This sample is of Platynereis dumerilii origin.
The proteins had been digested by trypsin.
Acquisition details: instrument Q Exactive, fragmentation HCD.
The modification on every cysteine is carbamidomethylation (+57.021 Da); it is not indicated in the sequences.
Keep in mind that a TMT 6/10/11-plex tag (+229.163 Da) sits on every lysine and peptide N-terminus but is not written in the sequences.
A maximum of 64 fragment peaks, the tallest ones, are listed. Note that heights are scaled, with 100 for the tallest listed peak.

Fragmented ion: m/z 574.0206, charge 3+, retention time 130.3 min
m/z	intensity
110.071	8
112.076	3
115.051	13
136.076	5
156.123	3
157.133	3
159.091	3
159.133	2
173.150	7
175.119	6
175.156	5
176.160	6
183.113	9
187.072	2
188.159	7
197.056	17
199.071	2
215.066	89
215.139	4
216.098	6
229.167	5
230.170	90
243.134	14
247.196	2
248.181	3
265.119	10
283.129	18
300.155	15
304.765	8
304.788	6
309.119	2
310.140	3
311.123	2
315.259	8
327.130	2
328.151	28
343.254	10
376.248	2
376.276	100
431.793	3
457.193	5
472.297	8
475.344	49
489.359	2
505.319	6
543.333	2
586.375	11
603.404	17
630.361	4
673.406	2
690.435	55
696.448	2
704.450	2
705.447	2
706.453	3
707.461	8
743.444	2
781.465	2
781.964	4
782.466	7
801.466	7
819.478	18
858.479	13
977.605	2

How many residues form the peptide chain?
9 residues long.

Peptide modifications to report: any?
Modifications to report: none.

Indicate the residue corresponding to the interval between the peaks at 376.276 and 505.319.
Delta = 129.043; match: glutamate (E) (residue mass 129.043).

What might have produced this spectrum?
LEASLDKEK, 99%

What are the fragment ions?
376.276 y1, 505.319 y2, 431.793 y3(2+), 977.605 y4, 343.254 b1, 472.297 b2, 543.333 b3, 630.361 b4, 743.444 b5, 858.479 b6, 315.259 a1, 586.375 internal LDK, 673.406 internal SLDK, 230.170 cleaved tag

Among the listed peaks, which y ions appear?
y1, y2, y3 and y4.

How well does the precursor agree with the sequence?
Error +0.7 ppm vs. calculated m/z 574.0202.

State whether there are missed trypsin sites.
1, C-terminal to K7.

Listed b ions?
b1, b2, b3, b4, b5 and b6.